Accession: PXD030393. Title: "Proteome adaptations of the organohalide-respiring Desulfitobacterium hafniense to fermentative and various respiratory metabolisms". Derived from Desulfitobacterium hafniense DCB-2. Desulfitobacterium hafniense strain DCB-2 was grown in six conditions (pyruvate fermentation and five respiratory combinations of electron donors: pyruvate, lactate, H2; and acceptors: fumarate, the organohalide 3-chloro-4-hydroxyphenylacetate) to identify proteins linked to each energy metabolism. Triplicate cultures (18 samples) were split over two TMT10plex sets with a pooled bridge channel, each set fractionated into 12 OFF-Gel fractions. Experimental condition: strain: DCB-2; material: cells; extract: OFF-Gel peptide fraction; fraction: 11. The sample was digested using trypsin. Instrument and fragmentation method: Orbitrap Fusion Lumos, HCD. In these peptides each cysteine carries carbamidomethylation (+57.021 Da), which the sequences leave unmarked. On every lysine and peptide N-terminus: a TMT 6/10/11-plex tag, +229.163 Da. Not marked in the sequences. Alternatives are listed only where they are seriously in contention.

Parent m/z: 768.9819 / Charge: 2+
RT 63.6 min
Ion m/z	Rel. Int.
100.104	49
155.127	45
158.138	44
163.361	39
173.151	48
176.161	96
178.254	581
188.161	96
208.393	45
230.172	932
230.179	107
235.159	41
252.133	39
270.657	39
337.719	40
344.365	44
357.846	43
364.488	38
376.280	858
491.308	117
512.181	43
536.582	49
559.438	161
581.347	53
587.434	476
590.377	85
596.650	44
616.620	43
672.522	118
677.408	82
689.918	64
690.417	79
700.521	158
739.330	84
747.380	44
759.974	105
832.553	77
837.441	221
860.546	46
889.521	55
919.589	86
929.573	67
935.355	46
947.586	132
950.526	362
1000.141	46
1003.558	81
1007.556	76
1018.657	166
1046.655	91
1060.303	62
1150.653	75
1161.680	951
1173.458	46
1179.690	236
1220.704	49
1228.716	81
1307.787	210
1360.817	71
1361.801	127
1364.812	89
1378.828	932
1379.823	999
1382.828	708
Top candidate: KLCSVDK
Assignment confidence: 0.99
Runners-up: none close
Molecular formula: C59[13C]12H124N13[15N]3O18S | Monoisotopic mass: 1535.9314 Da | Precursor mass error: +11.6 ppm | Source protein: 3-isopropylmalate dehydrogenase (leuB, Q24XT2) | Protein positions: 182-188 | Organism: Desulfitobacterium hafniense | Measured neutral mass: 1535.949 Da
What each peak is: {"y1+": 376.28, "y2+": 491.31, "y3+": 590.38, "y4+": 677.41, "y5+": 837.44, "y6+": 950.53, "b1+": 587.43, "b2+": 700.52, "b3+": 860.55, "b4+": 947.59, "b5+": 1046.66, "b6+": 1161.68, "b6++": 581.35, "b4-H2O+": 929.57, "a1+": 559.44, "a2+": 672.52, "a3+": 832.55, "a4+": 919.59, "a5+": 1018.66, "parent-H2O++": 759.97, "whole tag": 230.17}